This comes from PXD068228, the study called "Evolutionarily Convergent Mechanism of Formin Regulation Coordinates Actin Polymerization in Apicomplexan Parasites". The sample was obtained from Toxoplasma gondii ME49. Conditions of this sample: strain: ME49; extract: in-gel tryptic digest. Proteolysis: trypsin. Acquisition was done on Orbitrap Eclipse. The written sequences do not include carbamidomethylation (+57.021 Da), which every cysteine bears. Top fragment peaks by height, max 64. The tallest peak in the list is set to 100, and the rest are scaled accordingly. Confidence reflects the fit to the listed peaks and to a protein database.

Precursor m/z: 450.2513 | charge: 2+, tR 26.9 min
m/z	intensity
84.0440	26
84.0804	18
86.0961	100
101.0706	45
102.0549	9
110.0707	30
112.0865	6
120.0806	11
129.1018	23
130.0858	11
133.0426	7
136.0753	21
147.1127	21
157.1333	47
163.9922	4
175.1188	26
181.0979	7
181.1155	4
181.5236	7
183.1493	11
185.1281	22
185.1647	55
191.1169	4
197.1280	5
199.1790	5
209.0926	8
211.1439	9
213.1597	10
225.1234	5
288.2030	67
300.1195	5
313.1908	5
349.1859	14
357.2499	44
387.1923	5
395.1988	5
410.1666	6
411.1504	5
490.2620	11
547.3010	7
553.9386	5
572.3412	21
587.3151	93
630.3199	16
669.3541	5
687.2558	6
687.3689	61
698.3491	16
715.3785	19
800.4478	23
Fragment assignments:
* 175.12 = y1 +R
* 288.20 = y2 +L
* 490.26 = y4 +SD
* 587.32 = y5 +P
* 715.38 = y6 +Q
* 185.13 = b2 +AL
* 313.19 = b3 +Q
* 698.35 = y6-NH3
* 349.19 = y6-H2O++
* 157.13 = a2
* 300.12 = int. PSD
* 84.04 = imm. Q-NH3
* 86.10 = imm. L/I
* 101.07 = imm. Q
* 112.09 = imm. R-NH3
Candidate: ALQPSDLR
Match confidence: 99%
Next best: -
Mods: none; Chemical formula: C38H66N12O13; Theoretical neutral mass: 898.4872 Da; Precursor error: +0.9 ppm; Share of listed intensity explained: 50%; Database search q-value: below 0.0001; Protein: Uncharacterized protein (TGME49_316570, S8G224); Position in protein: 171-178; Precursor neutral mass: 898.488 Da; Stretches of unproven order: A1-L2, S5-D6